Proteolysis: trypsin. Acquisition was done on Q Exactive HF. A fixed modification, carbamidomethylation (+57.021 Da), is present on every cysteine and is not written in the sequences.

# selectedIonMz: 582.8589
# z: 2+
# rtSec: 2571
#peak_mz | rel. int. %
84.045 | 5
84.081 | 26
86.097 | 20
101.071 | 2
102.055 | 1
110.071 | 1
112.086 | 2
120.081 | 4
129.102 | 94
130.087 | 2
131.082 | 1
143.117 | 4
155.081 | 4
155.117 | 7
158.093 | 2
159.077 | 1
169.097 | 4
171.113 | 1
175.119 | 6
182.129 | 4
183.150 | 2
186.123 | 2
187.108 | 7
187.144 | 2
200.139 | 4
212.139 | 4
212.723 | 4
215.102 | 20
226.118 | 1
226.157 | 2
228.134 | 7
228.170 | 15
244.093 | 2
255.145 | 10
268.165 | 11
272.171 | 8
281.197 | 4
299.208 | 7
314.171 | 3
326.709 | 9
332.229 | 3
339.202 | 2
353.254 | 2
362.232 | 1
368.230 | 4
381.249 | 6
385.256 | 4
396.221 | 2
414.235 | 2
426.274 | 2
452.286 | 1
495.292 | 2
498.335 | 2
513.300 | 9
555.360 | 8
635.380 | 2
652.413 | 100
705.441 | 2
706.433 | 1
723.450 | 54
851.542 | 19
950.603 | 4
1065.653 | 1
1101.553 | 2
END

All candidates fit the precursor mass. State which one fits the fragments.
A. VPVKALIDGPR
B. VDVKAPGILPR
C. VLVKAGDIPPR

(B)
Matching b and y ions: 3 for A, 16 for B and 3 for C.

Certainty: 0.99
Marked peaks: 652.413 y(6); 723.450 y(7); 84.081 imm. K-NH3; 86.097 imm. L/I; 215.102 b(2); 851.542 y(8); 228.170 internal VK; 268.165 internal PGI; 255.145 y(2)-NH3; 326.709 y(6)++; 513.300 b(5); 555.360 y(5); 272.171 y(2); 187.108 a(2); 299.208 internal VKA; 175.119 y(1); 381.249 internal PGIL; 169.097 internal AP; 155.081 internal PG; 385.256 y(3); 143.117 internal GI-CO; 950.603 y(9); 368.230 y(3)-NH3; 200.139 internal KA; 314.171 b(3); 414.235 internal DVKA; 635.380 y(6)-NH3; 339.202 internal APGI; 495.292 b(5)-H2O; 426.274 y(8)++; 158.093 y(1)-NH3; 498.335 y(4); 112.086 imm. R-NH3; 706.433 y(7)-NH3; 171.113 internal GI; 1065.653 y(10); 226.118 internal APG; 362.232 y(7)++